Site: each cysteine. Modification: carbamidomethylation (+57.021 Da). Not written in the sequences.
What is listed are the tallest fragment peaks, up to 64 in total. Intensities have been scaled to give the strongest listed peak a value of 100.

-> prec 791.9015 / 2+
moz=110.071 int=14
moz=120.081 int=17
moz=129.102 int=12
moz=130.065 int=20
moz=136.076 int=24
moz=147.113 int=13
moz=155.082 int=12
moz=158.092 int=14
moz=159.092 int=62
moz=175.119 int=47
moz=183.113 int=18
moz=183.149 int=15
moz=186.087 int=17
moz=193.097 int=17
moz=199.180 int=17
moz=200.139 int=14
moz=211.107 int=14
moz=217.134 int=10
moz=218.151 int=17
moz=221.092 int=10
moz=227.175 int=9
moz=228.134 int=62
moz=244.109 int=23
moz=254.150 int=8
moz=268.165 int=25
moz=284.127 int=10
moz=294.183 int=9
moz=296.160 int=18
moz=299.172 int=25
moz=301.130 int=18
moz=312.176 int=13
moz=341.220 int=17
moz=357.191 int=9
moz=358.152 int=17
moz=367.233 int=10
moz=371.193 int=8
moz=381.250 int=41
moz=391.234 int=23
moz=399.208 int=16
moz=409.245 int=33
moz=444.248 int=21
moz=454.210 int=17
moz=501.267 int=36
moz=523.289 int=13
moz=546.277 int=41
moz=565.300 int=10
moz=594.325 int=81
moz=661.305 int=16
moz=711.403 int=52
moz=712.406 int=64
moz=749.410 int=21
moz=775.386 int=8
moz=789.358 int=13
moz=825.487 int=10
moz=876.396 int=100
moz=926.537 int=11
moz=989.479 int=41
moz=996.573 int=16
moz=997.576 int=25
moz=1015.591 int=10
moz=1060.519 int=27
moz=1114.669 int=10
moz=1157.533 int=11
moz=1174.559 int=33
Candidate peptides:
  [Gln->pyro-Glu]-QALINAISQDFSHR (99%)
Precursor error: -1.0 ppm | Matched intensity: 50% | Backbone bonds with an ion: 11 of 13 | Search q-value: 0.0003 | Neutral mass: 1581.788 Da
Peak identities: immonium H at 110.071, immonium F at 120.081, a2 at 155.082, y1-NH3 at 158.092, y1 at 175.119, NA internal at 186.087, LI-CO internal at 199.180, LI internal at 227.175, a3 at 268.165, b3 at 296.160, INA internal at 299.172, y2 at 312.176, LIN internal at 341.220, a4 at 381.250, b4-H2O at 391.234, y3 at 399.208, b4 at 409.245, b5 at 523.289, y4 at 546.277, b6 at 594.325, y5 at 661.305, y6 at 789.358, y7 at 876.396, y8 at 989.479, y9 at 1060.519, y10-NH3 at 1157.533, y10 at 1174.559
Another precursor seems to contribute: INWGIATLPLGPEAK (2+), giving y1 at 147.113, y2 at 218.151, b2 at 228.134, y4 at 444.248, y5 at 501.267, y7 at 711.403, y10 at 996.573

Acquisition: Cleavage enzyme: trypsin. Fragmentation: HCD; instrument: Q Exactive.